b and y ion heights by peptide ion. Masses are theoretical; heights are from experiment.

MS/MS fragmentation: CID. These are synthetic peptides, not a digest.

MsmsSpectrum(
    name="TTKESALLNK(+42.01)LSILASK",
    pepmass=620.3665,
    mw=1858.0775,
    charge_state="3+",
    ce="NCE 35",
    mass_to_charge=[234.145,305.182,366.237,418.266,422.742,451.289,460.240,479.764,508.311,531.350,547.272,564.817,656.914,664.875,700.430,721.417,731.466,764.951,777.959,813.477,828.998,844.477,856.993,901.572,958.520,1015.615,1128.699],
    I=[12,16,5,21,5,7,2,4,28,13,11,100,3,8,2,11,61,4,20,25,1,16,16,8,3,11,3],
    label=["y2","y3","y7++","y4","b8++","y8++","b4","b9++","y9++","y5","b5","b10++","y12++","b12++","y13++","b13++","y7","y14++","b14++","b15++","y15++","b8","b16++","y8","b9","y9","y10"]
)

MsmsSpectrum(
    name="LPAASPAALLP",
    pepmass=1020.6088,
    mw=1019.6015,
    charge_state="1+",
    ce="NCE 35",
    mass_to_charge=[353.218,440.250,484.313,537.303,581.366,608.340,679.377,792.461,810.472,905.545],
    I=[2,2,2,4,2,2,7,29,9,100],
    label=["b4","b5","y5","b6","y6","b7","b8","b9","y9","b10"]
)

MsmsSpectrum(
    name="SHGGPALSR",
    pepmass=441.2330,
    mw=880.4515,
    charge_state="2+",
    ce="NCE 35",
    mass_to_charge=[175.119,225.098,262.151,272.166,282.120,339.141,375.235,397.717,507.231,543.325,600.346,620.315,657.368,707.347],
    I=[3,53,4,5,7,5,2,19,2,8,14,9,100,1],
    label=["y1","b2","y2","y5++","b3","b4","y3","y8++","b6","y5","y6","b7","y7","b8"]
)

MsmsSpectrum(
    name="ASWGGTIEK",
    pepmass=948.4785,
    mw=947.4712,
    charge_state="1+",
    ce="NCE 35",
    mass_to_charge=[276.155,345.156,389.239,402.177,459.199,490.287,547.309,560.246,604.330,673.330,790.409,802.373,877.441],
    I=[2,1,20,7,4,20,29,12,80,16,100,21,16],
    label=["y2","b3","y3","b4","b5","y4","y5","b6","y6","b7","y7","b8","y8"]
)

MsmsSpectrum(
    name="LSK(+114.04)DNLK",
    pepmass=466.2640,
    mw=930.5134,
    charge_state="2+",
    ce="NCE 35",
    mass_to_charge=[147.113,201.123,245.137,260.197,336.669,366.206,374.240,393.211,409.722,443.261,489.267,558.288,672.331,731.405,785.415,818.437],
    I=[42,59,2,30,3,13,6,6,25,28,4,9,27,42,61,100],
    label=["y1","b2","y4++","y2","b5++","y5++","y3","b6++","y6++","b3","y4","b4","b5","y5","b6","y6"]
)

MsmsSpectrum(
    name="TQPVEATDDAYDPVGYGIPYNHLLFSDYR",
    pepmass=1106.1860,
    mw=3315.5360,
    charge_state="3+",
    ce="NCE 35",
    mass_to_charge=[338.182,712.852,797.904,907.947,1006.007,1028.453,1063.521,1145.052,1180.571,1191.516,1238.084,1295.598,1306.543,1346.122,1381.640,1424.696,1446.162,1490.188,1495.696,1544.222,1892.855],
    I=[2,14,4,7,23,2,18,7,7,4,9,9,4,18,14,7,16,4,4,100,4],
    label=["y2","y11++","y13++","y15++","y17++","b10","y18++","y19++","y20++","b11","y21++","y22++","b12","y23++","y24++","y11","y25++","b27++","y26++","y27++","b18"]
)